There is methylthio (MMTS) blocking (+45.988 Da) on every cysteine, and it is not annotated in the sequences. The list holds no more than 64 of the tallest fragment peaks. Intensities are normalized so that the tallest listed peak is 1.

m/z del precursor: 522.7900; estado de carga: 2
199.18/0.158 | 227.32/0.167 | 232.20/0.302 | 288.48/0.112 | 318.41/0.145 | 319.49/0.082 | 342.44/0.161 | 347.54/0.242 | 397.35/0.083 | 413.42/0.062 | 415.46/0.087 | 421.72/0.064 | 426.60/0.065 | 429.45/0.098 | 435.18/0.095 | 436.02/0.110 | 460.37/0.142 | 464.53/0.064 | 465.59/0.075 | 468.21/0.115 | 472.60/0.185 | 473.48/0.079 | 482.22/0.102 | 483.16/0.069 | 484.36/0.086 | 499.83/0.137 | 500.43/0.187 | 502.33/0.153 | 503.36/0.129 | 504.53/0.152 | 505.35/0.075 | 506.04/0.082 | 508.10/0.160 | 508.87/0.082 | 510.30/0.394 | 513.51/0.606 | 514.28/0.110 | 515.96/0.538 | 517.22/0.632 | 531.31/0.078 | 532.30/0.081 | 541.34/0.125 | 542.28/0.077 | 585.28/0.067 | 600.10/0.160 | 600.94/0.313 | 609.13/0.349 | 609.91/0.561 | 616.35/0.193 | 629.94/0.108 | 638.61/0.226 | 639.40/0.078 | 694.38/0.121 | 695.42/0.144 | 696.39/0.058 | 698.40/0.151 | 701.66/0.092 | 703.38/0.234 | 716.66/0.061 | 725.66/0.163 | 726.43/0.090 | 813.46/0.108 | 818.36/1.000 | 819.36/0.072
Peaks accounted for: y2 +GR at 232.20 | y4 +IN[+0.9840] at 460.37 | y5 +G at 517.22 | y6 +V at 616.35 | y7 +S at 703.38 | y8 +D at 818.36 | b2 +LL at 227.32 | b6 at 585.28 | b7 +I at 698.40 | b8 +N[+0.9840] at 813.46 | b5-18 at 510.30 | a2 at 199.18 | parent-18^2 at 513.51 | y8+i at 819.36
Proposed peptides:
  LLDSVGIN[+0.9840]GR	0.99
Calculated monoisotopic mass: 1043.5611 Da | Precursor mass error: +4.1 ppm | Matched intensity: 38% | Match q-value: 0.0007 | Precursor neutral mass: 1043.565 Da | Residues whose order the peaks leave open: G9-R10

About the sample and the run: Derived from Bemisia tabaci. Proteins were digested with trypsin. Which instrument? LTQ Orbitrap Velos. Fragment masses are of low resolution, good to about 0.5 m/z.